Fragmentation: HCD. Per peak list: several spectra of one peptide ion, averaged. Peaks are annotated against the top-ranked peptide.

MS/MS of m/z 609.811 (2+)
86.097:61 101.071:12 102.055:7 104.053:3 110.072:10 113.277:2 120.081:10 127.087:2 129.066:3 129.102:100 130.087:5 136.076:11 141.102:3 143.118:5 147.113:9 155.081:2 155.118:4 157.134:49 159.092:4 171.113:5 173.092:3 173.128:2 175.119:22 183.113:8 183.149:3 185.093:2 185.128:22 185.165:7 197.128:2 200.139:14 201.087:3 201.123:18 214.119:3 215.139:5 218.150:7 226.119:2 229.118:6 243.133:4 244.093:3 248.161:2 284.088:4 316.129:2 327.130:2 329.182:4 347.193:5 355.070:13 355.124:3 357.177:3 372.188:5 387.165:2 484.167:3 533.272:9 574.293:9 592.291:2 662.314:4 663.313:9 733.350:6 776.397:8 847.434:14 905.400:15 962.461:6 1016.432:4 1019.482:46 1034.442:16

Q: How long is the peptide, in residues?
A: Residue count: 11.

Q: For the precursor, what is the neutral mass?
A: With 1.00728 as the proton mass, (m/z − 1.00728) × 2 = 1217.607 Da.

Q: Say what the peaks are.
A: {"Imm-L/I": 86.097, "y9+": 1019.482, "y1+": 175.119, "b2+": 200.139, "y7+": 847.434, "y10++": 574.293, "y5+": 663.313, "y6+": 776.397, "b2-NH3+": 183.113, "Imm-E": 102.055, "y8+": 962.461, "b4+": 372.188, "Imm-M": 104.053, "int. GDA": 244.093, "int. GDAL": 357.177}

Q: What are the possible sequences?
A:
* AKGDALEMLDR [0.99]

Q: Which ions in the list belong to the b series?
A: b2 and b4.